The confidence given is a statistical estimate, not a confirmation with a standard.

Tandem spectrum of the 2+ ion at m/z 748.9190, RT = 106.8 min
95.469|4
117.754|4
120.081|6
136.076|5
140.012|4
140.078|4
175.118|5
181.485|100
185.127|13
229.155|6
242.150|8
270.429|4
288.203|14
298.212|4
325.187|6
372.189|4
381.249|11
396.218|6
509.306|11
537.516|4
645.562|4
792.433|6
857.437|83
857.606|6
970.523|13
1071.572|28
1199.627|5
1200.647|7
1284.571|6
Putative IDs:
1) LALQTIPEDLDLR - 99%
Mods: none
Molecular formula: C66H113N17O22
Calculated mass: 1495.8246 Da
Mass error: -0.8 ppm
Bond coverage: 7 of 12
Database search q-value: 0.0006
Precursor neutral mass: 1495.823 Da
Stretches of unproven order: L1-A2, P7-D11
Explained peaks: 175.118 -> y1 | 185.127 -> b2 | 242.150 -> int. LQ | 288.203 -> y2 | 298.212 -> b3 | 372.189 -> y6-17(2+) | 509.306 -> b5-18 | 857.437 -> y7 | 970.523 -> y8 | 1071.572 -> y9 | 1199.627 -> y10

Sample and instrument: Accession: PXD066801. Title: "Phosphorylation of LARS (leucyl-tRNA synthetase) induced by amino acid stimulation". This one is from Homo sapiens. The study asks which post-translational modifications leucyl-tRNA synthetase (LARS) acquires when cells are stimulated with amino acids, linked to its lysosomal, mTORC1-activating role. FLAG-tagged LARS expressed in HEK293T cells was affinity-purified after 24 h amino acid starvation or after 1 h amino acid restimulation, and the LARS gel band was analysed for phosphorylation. Sample conditions: strain: HEK293T; material: cells; genotype: overexpression of FLAG-tagged LARS; extract: anti-FLAG affinity purification, in-gel digest of LARS band. The protein sample was treated with trypsin for digestion. Analysis was carried out on Orbitrap Eclipse.